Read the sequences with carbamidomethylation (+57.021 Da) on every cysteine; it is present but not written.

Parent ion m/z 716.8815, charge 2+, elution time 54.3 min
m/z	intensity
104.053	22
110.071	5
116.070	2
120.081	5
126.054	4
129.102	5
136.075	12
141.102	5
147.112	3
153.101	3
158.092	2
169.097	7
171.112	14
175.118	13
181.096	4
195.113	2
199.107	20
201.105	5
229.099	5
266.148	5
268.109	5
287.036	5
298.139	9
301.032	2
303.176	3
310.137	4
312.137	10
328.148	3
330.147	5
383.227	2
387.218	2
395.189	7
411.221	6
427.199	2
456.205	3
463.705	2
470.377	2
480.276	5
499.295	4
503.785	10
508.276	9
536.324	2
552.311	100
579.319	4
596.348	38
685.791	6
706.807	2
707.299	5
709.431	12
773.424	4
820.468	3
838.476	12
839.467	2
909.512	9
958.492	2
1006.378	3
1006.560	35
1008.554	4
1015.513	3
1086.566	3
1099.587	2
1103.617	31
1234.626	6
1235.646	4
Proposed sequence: TPMPPAELPPVAGR
Match probability: 0.99
Modified residues: none | Calculated monoisotopic mass: 1431.7544 Da | Intensity explained: 77% | Backbone bonds with an ion: 10 of 13 | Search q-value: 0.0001 | Source protein: Putative Peptidase M48, Ste24p (NITMOv2_0851, A0A0K2G8I6) | Protein positions: 276-289 | Observed mass: 1431.748 Da
Ions assigned: {"104.053": "imm M", "141.102": "PA-28 internal", "158.092": "y1-17", "169.097": "PA internal", "171.112": "a2", "175.118": "y1", "181.096": "b2-18", "195.113": "PP internal", "199.107": "b2", "201.105": "PM-28 internal", "229.099": "PM internal", "266.148": "PPA internal", "298.139": "PAE internal", "303.176": "y3", "312.137": "b3-18", "330.147": "b3", "395.189": "PPAE internal", "411.221": "PAEL internal", "427.199": "b4", "499.295": "y5", "503.785": "y10^2", "508.276": "PPAEL internal", "552.311": "y11^2", "579.319": "y6-17", "596.348": "y6", "709.431": "y7", "820.468": "y8-18", "838.476": "y8", "909.512": "y9", "1006.560": "y10", "1103.617": "y11"}

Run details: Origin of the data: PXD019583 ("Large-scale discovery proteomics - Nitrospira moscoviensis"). The material is from Nitrospira moscoviensis. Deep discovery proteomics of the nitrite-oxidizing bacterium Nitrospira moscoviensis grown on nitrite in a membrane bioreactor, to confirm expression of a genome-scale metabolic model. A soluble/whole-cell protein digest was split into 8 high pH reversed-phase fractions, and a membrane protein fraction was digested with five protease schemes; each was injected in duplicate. Conditions of this sample: run type: fraction series; strain: M-1; genome: NZ_CP011801.1; material: cells; medium: NOB mineral salts medium with nitrite; setting: membrane bioreactor, steady state; extract: soluble protein fraction, high pH reversed-phase fractionated; fraction: high pH fraction 4. The proteins had been digested by trypsin. Data were collected on Q Exactive.